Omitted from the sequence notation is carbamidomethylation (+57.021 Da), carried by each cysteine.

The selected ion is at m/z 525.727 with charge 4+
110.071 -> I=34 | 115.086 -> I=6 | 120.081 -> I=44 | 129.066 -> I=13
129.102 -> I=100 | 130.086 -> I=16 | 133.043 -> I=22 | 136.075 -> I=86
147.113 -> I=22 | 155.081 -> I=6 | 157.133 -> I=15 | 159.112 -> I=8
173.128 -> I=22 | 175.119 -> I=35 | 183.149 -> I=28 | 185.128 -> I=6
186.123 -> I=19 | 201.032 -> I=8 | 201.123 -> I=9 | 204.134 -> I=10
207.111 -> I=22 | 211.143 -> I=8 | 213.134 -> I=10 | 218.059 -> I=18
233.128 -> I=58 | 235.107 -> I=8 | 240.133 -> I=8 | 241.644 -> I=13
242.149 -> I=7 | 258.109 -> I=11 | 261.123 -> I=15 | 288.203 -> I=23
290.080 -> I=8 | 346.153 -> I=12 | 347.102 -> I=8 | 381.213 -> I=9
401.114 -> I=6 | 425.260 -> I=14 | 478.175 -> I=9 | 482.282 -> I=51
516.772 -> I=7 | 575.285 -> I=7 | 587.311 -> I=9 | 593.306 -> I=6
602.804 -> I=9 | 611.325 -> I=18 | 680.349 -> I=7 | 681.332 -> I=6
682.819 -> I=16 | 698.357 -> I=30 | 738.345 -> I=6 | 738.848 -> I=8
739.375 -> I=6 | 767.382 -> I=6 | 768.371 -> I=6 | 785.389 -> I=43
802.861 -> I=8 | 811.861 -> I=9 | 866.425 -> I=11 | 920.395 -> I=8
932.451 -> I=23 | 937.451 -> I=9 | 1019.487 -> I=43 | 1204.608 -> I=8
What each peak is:
175.119: y1
288.203: y2
425.260: y3
213.134: y3++
482.282: y4
241.644: y4++
611.325: y5
698.357: y6
785.389: y7
932.451: y8
1019.487: y9
1204.608: y11
602.804: y11++
682.819: y12++
811.861: y14++
920.395: y16++
261.123: b2
478.175: b4
680.349: y6-H2O
681.332: y6-NH3
767.382: y7-H2O
738.345: y13-H2O++
802.861: y14-H2O++
233.128: a2
186.123: int(GK)
207.111: int(SF-CO)
218.059: int(GC)
235.107: int(SF)
290.080: int(CE)
346.153: int(CGK)
347.102: int(GCE)
110.071: imm. H
120.081: imm. F
133.043: imm. C(cam)
136.075: imm. Y
738.848: y13-H2O++ iso1
Likeliest peptide: PYGCEECGKSFSSEGHLR [0.99]
Mods: only the fixed ones; Calculated mass: 2098.8837 Da; Bonds covered: 13 of 17; Measured neutral mass: 2098.879 Da; Stretches of unproven order: P1-Y2, G3-C4, G8-K9

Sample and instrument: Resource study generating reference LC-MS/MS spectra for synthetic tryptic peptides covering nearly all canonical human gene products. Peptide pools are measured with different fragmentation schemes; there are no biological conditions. Experimental condition: run type: standard. The method of fragmentation was HCD. Origin: chemical peptide synthesis.